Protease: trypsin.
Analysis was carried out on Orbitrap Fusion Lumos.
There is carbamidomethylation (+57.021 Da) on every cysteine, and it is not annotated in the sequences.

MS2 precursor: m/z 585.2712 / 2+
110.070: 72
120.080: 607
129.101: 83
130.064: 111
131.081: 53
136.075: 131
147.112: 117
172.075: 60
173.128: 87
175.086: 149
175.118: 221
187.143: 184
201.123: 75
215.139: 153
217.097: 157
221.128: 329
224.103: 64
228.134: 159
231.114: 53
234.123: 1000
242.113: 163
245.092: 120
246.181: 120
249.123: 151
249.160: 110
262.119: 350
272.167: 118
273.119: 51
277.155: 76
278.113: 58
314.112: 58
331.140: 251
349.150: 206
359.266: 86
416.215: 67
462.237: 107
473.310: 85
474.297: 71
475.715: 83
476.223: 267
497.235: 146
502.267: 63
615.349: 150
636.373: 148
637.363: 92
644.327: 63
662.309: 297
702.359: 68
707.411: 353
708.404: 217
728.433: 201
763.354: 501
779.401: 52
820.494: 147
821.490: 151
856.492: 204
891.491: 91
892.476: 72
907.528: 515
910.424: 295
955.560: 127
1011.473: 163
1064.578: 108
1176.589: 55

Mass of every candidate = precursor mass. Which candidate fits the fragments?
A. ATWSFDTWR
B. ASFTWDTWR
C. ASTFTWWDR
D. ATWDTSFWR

Final answer: C, ASTFTWWDR. The b and y ions that match come to 1 for A, 3 for B, 6 for C and 1 for D.

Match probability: 99%
Assignments: {"y1+": 175.12, "y3+": 476.22, "y4+": 662.31, "y5+": 763.35, "y6+": 910.42, "y7+": 1011.47, "y2-NH3+": 273.12, "y7-H2O++": 497.24, "b3-H2O+": 242.11, "a2+": 131.08, "imm F": 120.08}